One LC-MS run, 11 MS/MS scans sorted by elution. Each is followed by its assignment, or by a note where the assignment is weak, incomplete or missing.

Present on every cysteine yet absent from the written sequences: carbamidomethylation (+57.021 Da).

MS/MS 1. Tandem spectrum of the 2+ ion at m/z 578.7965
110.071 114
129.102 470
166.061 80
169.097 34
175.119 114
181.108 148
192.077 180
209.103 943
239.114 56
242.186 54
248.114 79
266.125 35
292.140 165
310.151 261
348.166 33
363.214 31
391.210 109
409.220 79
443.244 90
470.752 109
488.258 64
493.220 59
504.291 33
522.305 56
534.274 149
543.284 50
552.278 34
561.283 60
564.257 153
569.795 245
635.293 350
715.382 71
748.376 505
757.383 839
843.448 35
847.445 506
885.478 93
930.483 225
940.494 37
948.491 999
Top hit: AHTVLAASCAR
ID confidence: firm
PTMs: only the fixed ones; Formula: C47H81N17O15S; From protein: Protein THEM6 (THEM6, Q8WUY1); Observed mass: 1155.578 Da
Identified fragments:
* 175.119 = y1
* 493.220 = y4
* 564.257 = y5
* 635.293 = y6
* 748.376 = y7
* 847.445 = y8
* 948.491 = y9
* 543.284 = y10^2+
* 209.103 = b2
* 310.151 = b3
* 409.220 = b4
* 522.305 = b5
* 930.483 = y9-18
* 534.274 = y10-18^2+
* 292.140 = b3-18
* 391.210 = b4-18
* 504.291 = b5-18
* 181.108 = a2
* 569.795 = parent-18^2+
* 239.114 = internal HT
* 110.071 = imm H
Likely also present: SEPQNLGGAAGR, 2+, precursor 578.79. Ions: y6 488.258, y8 715.382, y9 843.448, y10 940.494

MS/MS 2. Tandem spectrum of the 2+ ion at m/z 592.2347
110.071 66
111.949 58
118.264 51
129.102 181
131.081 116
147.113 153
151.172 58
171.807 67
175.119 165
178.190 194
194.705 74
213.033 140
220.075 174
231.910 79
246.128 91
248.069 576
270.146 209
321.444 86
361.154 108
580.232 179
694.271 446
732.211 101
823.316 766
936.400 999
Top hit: SCLENNCMR
ID confidence: firm
PTMs: only the fixed ones; Formula: C43H74N16O17S3; From protein: Clusterin-like protein 1 (CLUL1, Q15846); Observed mass: 1182.455 Da
Identified fragments:
* 175.119 = y1
* 580.232 = y4
* 694.271 = y5
* 823.316 = y6
* 936.400 = y7
* 248.069 = b2
* 361.154 = b3
* 220.075 = a2

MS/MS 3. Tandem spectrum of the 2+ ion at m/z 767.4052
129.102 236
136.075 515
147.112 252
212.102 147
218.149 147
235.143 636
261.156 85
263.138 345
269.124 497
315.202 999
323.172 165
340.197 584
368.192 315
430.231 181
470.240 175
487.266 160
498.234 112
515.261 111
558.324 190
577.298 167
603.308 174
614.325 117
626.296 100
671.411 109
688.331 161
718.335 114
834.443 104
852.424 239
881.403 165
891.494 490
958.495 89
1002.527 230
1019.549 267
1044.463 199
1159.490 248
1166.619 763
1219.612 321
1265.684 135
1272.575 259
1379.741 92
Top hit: GPNVFQGYLKDPAK
ID confidence: firm
PTMs: none; Formula: C71H108N18O20; From protein: Long-chain-fatty-acid--CoA ligase 1 (ACSL1, P33121); Observed mass: 1532.796 Da
Identified fragments:
* 147.112 = y1
* 218.149 = y2
* 315.202 = y3
* 430.231 = y4
* 558.324 = y5
* 671.411 = y6
* 891.494 = y8
* 1019.549 = y9
* 1166.619 = y10
* 1265.684 = y11
* 1379.741 = y12
* 269.124 = b3
* 368.192 = b4
* 515.261 = b5
* 1219.612 = b11
* 129.102 = y1-18
* 1002.527 = y9-17
* 498.234 = b5-17
* 626.296 = b6-17
* 340.197 = a4
* 487.266 = a5
* 212.102 = internal PN
* 136.075 = imm Y

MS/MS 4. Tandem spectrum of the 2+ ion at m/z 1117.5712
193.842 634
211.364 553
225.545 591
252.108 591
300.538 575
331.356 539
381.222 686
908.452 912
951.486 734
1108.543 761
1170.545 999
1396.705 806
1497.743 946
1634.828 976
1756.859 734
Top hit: MLINQHTLIFDGSTNPAHPK
ID confidence: good
PTMs: none; Formula: C99H156N28O29S; From protein: [Pyruvate dehydrogenase (acetyl-transferring)] kinase isozyme 2, mitochondrial (PDK2, Q15119); Observed mass: 2233.128 Da
Identified fragments:
* 381.222 = y3
* 908.452 = y9
* 1170.545 = y11
* 1396.705 = y13
* 1497.743 = y14
* 1634.828 = y15
* 951.486 = b8
* 1108.543 = parent-18^2+

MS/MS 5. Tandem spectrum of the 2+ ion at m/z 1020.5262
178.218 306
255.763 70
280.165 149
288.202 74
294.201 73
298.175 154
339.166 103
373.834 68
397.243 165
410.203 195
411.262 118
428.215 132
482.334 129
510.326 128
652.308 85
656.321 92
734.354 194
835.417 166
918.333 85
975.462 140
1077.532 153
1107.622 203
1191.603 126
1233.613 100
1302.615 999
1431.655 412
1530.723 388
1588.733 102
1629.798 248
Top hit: LPSIVVEPTEGEVESGELR
ID confidence: good
PTMs: none; Formula: C88H146N22O33; From protein: Protein LBH (LBH, Q53QV2); Observed mass: 2039.038 Da
Identified fragments:
* 288.202 = y2
* 975.462 = y9
* 1302.615 = y12
* 1431.655 = y13
* 1530.723 = y14
* 1629.798 = y15
* 298.175 = b3
* 411.262 = b4
* 510.326 = b5
* 280.165 = b3-18
* 482.334 = a5
* 397.243 = internal PSIV

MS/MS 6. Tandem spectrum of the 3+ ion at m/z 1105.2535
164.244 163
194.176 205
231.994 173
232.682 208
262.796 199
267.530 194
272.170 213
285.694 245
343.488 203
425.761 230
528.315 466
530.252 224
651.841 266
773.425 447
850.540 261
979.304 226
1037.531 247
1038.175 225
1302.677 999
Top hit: KAGSALPGFANSPAGSTSVVLVPPAHGTLVPDGNK
ID confidence: tentative
Observed mass: 3312.739 Da
Identified fragments:
* 530.252 = y5
* 1037.531 = y10
* 1302.677 = y13
* 651.841 = y13^2+
* 528.315 = b6

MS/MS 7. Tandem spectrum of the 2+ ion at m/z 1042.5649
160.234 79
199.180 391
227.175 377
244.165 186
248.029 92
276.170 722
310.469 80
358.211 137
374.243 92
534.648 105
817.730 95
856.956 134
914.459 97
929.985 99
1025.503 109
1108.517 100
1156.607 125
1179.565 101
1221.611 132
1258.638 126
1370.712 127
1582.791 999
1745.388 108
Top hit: LIFKPDLTLEEVQAENPK
ID confidence: good
PTMs: none; Formula: C95H154N22O30; From protein: Beta-1,4-galactosyltransferase 4 (B4GALT4, O60513); Observed mass: 2083.115 Da
Identified fragments:
* 244.165 = y2
* 358.211 = y3
* 914.459 = y8
* 1370.712 = y12
* 1582.791 = y14
* 227.175 = b2
* 374.243 = b3
* 199.180 = a2
* 276.170 = internal FK

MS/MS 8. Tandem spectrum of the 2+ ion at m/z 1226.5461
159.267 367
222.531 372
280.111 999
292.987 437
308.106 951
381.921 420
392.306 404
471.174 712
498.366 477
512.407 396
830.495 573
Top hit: CFYTTDTECDLTDEIVKDVK
ID confidence: tentative
Observed mass: 2451.078 Da
Identified fragments:
* 830.495 = y7
* 308.106 = b2
* 471.174 = b3
* 280.111 = a2

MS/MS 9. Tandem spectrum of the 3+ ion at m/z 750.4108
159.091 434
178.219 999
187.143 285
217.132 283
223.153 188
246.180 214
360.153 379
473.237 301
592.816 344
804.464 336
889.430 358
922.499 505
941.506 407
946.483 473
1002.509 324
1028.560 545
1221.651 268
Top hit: AAGVGDRPVVWISHSMGGLLVK
ID confidence: good
PTMs: none; Formula: C101H165N29O27S; From protein: Protein SERAC1 (SERAC1, Q96JX3); Observed mass: 2248.211 Da
Identified fragments:
* 246.180 = y2
* 804.464 = y8
* 941.506 = y9
* 1028.560 = y10
* 922.499 = b10
* 1221.651 = b12
* 889.430 = b18^2+
* 1002.509 = b20^2+
* 159.091 = imm W

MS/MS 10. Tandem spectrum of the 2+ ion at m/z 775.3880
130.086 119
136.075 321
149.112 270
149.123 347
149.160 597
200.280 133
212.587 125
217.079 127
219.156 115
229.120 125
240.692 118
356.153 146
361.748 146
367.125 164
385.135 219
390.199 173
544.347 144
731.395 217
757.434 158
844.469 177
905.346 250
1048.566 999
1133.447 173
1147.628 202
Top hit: EGDTVGFLLDLNEK
ID confidence: good
PTMs: none; Formula: C68H108N16O25; From protein: RING finger and SPRY domain-containing protein 1 (RSPRY1, Q96DX4); Observed mass: 1548.761 Da
Identified fragments:
* 390.199 = y3
* 731.395 = y6
* 844.469 = y7
* 1048.566 = y9
* 1147.628 = y10
* 130.086 = y1-17
* 385.135 = b4-18

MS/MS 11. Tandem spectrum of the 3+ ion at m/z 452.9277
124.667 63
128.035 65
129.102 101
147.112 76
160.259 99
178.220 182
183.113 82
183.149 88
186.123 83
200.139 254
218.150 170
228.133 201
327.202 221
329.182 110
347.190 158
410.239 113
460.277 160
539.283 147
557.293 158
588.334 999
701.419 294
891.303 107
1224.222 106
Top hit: NLVTEVLGALEAK
ID confidence: firm
PTMs: none; Formula: C60H105N15O20; From protein: Receptor expression-enhancing protein 6 (REEP6, Q96HR9); Observed mass: 1355.761 Da
Identified fragments:
* 147.112 = y1
* 218.150 = y2
* 347.190 = y3
* 460.277 = y4
* 588.334 = y6
* 701.419 = y7
* 228.133 = b2
* 327.202 = b3
* 557.293 = b5
* 129.102 = y1-18
* 329.182 = y3-18
* 410.239 = b4-18
* 539.283 = b5-18
* 200.139 = a2

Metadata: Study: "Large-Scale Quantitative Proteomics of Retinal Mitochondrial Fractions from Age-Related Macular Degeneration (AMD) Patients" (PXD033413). Source organism: Homo sapiens. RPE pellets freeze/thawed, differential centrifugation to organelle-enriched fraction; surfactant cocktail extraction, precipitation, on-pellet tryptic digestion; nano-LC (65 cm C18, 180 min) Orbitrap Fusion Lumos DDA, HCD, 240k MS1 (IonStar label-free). The sample: material: retinal pigment epithelium, organelle-enriched fraction; clinical group: no AMD (Minnesota Grading System stage 1). Enzyme used for proteolysis: trypsin. Spectra were acquired on Orbitrap Fusion Lumos.